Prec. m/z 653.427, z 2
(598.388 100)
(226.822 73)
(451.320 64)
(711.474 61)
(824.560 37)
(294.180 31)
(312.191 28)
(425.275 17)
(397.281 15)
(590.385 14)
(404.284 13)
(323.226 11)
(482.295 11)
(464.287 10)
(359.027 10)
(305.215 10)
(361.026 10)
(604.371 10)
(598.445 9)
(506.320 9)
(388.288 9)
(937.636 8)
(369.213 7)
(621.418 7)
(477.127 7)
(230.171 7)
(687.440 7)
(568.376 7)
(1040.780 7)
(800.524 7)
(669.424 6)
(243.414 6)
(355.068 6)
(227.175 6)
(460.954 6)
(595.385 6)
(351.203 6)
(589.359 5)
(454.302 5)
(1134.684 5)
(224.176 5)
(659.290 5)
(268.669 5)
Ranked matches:
1. GIPTLLLFK(+304.21) 0.99
Molecular formula: C58[13C]7H109N11[15N]2O14
Share of listed intensity explained: 60%
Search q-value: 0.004
Order not fixed by the main ion series: G1-I2, P3-T4
Identified fragments: y1 (451.320); y2 (598.388); y3 (711.474); y4 (824.560); y5 (937.636); y7++ (568.376); b4 (369.213); b5 (482.295); b6 (595.385); b4-H2O (351.203); b5-H2O (464.287); a5 (454.302); LL internal (227.175); IPT-H2O internal (294.180); IPT internal (312.191); IPTL internal (425.275); intact tag (305.215)

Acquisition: Enzyme: trypsin. Run on Orbitrap Fusion Lumos.